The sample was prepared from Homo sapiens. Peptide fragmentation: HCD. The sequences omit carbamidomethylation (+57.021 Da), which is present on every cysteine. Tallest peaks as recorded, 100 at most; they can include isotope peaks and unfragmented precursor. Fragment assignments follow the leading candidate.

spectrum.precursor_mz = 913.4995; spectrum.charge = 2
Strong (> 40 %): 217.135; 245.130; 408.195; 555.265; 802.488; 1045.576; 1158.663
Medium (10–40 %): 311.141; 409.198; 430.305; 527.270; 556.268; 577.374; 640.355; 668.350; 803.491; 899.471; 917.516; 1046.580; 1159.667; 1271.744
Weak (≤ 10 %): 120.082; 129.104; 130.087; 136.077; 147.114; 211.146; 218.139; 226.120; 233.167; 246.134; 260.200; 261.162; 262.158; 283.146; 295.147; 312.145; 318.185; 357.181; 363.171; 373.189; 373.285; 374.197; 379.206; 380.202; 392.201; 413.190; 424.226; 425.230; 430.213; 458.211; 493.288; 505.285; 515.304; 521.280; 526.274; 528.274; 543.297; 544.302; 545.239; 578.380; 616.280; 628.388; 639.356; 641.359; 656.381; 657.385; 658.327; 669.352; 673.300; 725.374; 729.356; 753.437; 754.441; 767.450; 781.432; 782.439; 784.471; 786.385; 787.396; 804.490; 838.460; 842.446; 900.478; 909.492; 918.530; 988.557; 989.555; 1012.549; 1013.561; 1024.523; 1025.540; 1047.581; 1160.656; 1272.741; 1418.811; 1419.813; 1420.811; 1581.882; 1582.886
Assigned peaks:
mz,ion
147.114,y1 +K
260.200,y2 +I
373.285,y3 +L
430.305,y4 +G
577.374,y5 +F
802.488,y7 +PQ
917.516,y8 +D
988.557,y9 +A
1045.576,y10 +G
1158.663,y11 +L
1271.744,y12 +I
1418.811,y13 +F
1581.882,y14 +Y
245.130,b2 +PF
408.195,b3 +Y
555.265,b4 +F
668.350,b5 +I
781.432,b6 +L
838.460,b7 +G
909.492,b8 +A
1024.523,b9 +D
129.104,y1-H2O
130.087,y1-NH3
217.135,a2
380.202,a3
527.270,a4
640.355,a5
753.437,a6
226.120,int PQ
233.167,int FI-CO
261.162,int FI
283.146,int FY-CO
311.141,int FY
318.185,int FGL
357.181,int LGAD
373.189,int PQF
424.226,int YFI
430.213,int PQFG
458.211,int FYF
543.297,int PQFGL
656.381,int PQFGLI
120.082,imm F
136.077,imm Y
218.139,a2 13C
246.134,b2 13C
312.145,int FY 13C
409.198,b3 13C
425.230,int YFI 13C
528.274,a4 13C
544.302,int PQFGL 13C
556.268,b4 13C
578.380,y5 13C
641.359,a5 13C
657.385,int PQFGLI 13C
669.352,b5 13C
754.441,a6 13C
782.439,b6 13C
803.491,y7 13C
804.490,y7 13C2
989.555,y9 13C
1046.580,y10 13C
1047.581,y10 13C2
1159.667,y11 13C
1272.741,y12 13C
1419.813,y13 13C
1420.811,y13 13C2
1582.886,y14 13C
Likeliest peptide: PFYFILGADPQFGLIK, 90%
Modified residues: none; Intensity explained: 90%; Cleavages seen: 13 of 15; Protein: Serine/threonine-protein phosphatase CPPED1 (CPPED1, Q9BRF8); Position in protein: 32-47; Species: Homo sapiens; Order not fixed by the main ion series: P1-F2, P10-Q11